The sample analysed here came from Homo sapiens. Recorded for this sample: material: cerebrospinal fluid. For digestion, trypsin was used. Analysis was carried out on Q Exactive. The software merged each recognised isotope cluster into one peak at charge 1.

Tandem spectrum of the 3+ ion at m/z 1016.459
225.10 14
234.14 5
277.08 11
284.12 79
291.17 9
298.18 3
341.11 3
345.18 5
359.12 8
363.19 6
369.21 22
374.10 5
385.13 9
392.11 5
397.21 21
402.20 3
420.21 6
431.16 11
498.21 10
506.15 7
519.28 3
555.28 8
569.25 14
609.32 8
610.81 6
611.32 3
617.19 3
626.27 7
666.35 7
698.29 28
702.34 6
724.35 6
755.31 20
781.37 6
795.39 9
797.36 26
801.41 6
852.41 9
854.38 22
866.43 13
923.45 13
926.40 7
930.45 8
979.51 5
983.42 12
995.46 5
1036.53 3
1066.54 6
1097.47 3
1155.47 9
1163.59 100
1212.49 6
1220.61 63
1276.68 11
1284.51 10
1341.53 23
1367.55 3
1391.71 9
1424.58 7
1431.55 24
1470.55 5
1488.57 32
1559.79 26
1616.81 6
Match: unknown
Observed mass: 3046.355 Da